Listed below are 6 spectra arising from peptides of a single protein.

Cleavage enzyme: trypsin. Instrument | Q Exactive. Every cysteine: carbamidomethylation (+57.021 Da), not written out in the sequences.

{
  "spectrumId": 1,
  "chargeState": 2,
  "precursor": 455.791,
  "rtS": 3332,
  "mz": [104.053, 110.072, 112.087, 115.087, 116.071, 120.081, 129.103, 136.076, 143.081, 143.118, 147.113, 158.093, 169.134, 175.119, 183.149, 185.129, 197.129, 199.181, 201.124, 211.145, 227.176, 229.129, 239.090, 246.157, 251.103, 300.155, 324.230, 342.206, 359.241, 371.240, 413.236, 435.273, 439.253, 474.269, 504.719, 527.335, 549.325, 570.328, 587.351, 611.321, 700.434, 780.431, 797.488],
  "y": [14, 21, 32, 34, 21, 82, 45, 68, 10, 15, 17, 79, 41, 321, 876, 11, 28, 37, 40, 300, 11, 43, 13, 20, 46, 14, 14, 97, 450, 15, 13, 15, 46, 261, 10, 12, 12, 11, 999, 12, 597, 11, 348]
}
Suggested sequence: IPILDLAR
Probability: 99%
Close rivals: none found
Assignments:
587.351 → y5
183.149 → a2
700.434 → y6
359.241 → y3
797.488 → y7
175.119 → y1
211.145 → b2
474.269 → y4
342.206 → y6-17^2
158.093 → y1-17
439.253 → int(PILD)
229.129 → y2-17
199.181 → int(IL-28)
112.087 → immonium R-17
246.157 → y2
324.230 → b3
300.155 → int(DLA)
185.129 → int(LA)
227.176 → int(IL)
570.328 → y5-17

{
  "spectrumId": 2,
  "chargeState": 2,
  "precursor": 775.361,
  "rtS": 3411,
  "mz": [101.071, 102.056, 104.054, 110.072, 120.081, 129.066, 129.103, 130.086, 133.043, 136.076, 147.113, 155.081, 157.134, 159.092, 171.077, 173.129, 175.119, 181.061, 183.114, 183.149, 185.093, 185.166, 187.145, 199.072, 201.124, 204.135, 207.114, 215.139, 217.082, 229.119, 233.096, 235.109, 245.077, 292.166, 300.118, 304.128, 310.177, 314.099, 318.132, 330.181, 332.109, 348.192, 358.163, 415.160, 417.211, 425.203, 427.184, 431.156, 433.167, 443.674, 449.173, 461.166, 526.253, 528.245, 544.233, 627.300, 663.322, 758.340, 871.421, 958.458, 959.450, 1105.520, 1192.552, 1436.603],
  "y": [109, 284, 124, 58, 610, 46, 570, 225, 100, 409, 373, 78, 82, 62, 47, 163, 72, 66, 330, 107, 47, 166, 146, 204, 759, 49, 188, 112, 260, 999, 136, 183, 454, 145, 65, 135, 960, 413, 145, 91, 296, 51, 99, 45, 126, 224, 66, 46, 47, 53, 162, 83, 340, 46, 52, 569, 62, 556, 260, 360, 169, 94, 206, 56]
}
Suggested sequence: IDESFSLMTTDYK
Probability: 99%
Close rivals: none found
Assignments:
229.119 → b2
310.177 → y2
201.124 → a2
120.081 → immonium F
129.103 → y1-18
627.300 → y5
758.340 → y6
245.077 → int(DE)
314.099 → int(DES-18)
136.076 → immonium Y
147.113 → y1
958.458 → y8
526.253 → y4
332.109 → int(DES)
102.056 → immonium E
217.082 → int(ES)
871.421 → y7
130.086 → y1-17
425.203 → y3
1192.552 → y10
199.072 → int(ES-18)
207.114 → int(SF-28)
235.109 → int(SF)
449.173 → int(MTTD)
292.166 → y2-18
318.132 → int(TTD)
233.096 → int(MT)
104.054 → immonium M
358.163 → b3
1105.520 → y9
330.181 → int(FSL-18)
427.184 → b4-18
300.118 → int(TTD-18)
348.192 → int(FSL)

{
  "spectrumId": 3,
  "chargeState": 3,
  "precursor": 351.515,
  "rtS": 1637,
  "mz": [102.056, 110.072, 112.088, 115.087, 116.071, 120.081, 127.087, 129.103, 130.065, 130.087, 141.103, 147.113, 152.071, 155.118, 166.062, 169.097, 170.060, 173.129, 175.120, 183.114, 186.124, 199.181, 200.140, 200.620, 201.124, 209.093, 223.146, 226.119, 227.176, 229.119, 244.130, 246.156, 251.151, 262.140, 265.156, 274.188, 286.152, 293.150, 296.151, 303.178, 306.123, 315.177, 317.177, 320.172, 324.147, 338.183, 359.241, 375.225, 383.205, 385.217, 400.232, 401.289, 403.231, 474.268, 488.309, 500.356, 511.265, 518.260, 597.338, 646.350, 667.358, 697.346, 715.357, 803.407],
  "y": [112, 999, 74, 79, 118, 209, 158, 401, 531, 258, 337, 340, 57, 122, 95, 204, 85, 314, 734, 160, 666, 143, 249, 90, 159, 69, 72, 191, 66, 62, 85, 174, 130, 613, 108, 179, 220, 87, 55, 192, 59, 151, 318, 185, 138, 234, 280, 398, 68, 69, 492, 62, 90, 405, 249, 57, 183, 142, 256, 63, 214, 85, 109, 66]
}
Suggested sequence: SIHWEPQR
Probability: 99%
Close rivals: none found
Assignments:
110.072 → immonium H
175.120 → y1
400.232 → y3
173.129 → a2
338.183 → b3
286.152 → y2-17
303.178 → y2
320.172 → b3-18
511.265 → y4-18
183.114 → b2-18
201.124 → b2
102.056 → immonium E
715.357 → y5
200.620 → y3^2
697.346 → y5-18
112.088 → immonium R-17
383.205 → y3-17

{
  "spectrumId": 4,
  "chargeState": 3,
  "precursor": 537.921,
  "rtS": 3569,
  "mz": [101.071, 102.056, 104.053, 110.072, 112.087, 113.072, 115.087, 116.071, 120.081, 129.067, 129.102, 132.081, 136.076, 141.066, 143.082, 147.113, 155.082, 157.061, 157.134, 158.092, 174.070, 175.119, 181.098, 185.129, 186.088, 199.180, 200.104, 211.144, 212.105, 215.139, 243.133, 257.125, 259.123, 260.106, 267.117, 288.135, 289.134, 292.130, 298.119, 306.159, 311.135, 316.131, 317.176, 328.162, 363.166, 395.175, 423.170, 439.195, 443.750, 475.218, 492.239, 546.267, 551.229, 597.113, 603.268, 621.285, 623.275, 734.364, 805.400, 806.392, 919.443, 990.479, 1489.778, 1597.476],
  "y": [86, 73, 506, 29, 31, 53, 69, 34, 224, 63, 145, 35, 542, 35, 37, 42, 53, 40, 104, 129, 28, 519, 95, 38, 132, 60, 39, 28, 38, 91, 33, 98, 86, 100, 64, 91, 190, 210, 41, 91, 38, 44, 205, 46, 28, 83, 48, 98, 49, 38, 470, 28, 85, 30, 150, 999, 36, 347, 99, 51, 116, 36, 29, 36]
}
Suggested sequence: AGMYQAANAIEWMR
Probability: 99%
Close rivals: none found
Assignments:
621.285 → y4
136.076 → immonium Y
175.119 → y1
104.053 → immonium M
492.239 → y3
734.364 → y5
292.130 → int(YQ)
289.134 → y2-17
603.268 → y4-18
186.088 → int(AN)
158.092 → y1-17
919.443 → y7
157.134 → int(AI-28)
260.106 → b3
805.400 → y6
257.125 → int(AAN)
215.139 → int(IE-28)
306.159 → y2
288.135 → int(EW-28)
101.071 → a2
551.229 → b5
395.175 → a4
102.056 → immonium E
115.087 → int(AA-28)
129.067 → b2
423.170 → b4
328.162 → int(AANA)
316.131 → int(EW)
298.119 → int(EW-18)
200.104 → int(QA)
475.218 → y3-17
185.129 → int(AI)
143.082 → int(AA)
990.479 → y8
243.133 → int(IE)
112.087 → immonium R-17
363.166 → int(YQA)

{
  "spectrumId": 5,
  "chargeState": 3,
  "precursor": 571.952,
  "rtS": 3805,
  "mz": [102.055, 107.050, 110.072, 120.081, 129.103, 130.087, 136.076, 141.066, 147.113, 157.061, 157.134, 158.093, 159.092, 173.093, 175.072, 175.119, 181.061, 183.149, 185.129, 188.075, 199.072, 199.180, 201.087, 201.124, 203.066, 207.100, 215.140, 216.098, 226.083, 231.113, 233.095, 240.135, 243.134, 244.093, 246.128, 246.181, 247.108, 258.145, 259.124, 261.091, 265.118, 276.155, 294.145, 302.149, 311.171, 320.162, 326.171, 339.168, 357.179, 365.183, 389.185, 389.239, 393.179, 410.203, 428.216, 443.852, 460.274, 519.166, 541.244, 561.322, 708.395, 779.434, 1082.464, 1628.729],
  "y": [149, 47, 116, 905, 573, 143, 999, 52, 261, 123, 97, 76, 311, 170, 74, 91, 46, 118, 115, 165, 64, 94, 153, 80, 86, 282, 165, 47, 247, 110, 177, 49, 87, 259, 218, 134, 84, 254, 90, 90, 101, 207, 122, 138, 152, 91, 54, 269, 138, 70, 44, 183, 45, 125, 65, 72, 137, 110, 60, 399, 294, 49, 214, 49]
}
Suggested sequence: ENLAEYTNAFTALEK
Probability: 99%
Close rivals: none found
Assignments:
136.076 → immonium Y
120.081 → immonium F
129.103 → y1-18
561.322 → y5
708.395 → y6
339.168 → b3-18
147.113 → y1
244.093 → b2
258.145 → y2-18
226.083 → b2-18
276.155 → y2
389.239 → y3
173.093 → int(TA)
215.140 → int(LE-28)
201.087 → int(AE)
102.055 → a1
130.087 → y1-17
357.179 → b3
302.149 → int(AFT-18)
460.274 → y4
410.203 → b4-18
185.129 → int(LA)
265.118 → int(YT)
157.134 → int(LA-28)
320.162 → int(AFT)
243.134 → int(LE)
247.108 → int(YT-18)
428.216 → b4
779.434 → y7
216.098 → a2

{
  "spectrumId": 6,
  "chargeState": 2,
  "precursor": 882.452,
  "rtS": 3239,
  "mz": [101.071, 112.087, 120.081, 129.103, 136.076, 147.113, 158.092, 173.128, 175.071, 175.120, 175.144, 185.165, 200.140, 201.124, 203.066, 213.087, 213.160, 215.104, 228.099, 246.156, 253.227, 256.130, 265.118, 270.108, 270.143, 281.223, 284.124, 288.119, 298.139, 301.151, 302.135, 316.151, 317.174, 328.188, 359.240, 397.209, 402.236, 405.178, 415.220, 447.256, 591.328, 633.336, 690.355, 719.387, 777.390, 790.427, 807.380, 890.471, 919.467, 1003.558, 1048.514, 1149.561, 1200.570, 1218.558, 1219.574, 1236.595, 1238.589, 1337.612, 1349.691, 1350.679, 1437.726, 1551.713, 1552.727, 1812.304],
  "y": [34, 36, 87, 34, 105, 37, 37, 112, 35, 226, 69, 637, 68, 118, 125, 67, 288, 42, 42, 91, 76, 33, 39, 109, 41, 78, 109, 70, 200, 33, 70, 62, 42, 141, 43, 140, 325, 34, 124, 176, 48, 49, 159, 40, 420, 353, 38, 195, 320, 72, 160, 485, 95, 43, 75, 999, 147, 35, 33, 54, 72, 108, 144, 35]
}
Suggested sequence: LVDSLSTEEAQTMLAR
Probability: 99%
Close rivals: none found
Assignments:
1236.595 → y11
185.165 → a2
1149.561 → y10
790.427 → y7
919.467 → y8
213.160 → b2
175.120 → y1
298.139 → int(DSL-18)
1048.514 → y9
328.188 → b3
397.209 → b4-18
203.066 → int(DS)
415.220 → b4
201.124 → int(SL)
173.128 → int(SL-28)
284.124 → int(VDS-18)
246.156 → y2
1219.574 → y11-17
302.135 → int(VDS)
316.151 → int(DSL)
591.328 → y5
359.240 → y3
215.104 → int(VD)
719.387 → y6
158.092 → y1-17
112.087 → immonium R-17
175.071 → int(DS-28)
101.071 → immonium Q
1349.691 → y12
301.151 → int(AQT)

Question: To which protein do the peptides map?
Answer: Uncharacterized protein (HMPREF9195_01478, A0AA87NQQ0, Treponema medium).

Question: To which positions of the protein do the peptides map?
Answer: LVDSLSTEEAQTMLAR (11-26), IDESFSLMTTDYK (186-198), AGMYQAANAIEWMR (199-212), IPILDLAR (307-314), SIHWEPQR (319-326), ENLAEYTNAFTALEK (429-443).

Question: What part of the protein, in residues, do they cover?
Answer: Sequence coverage: 74/567 residues, 13%.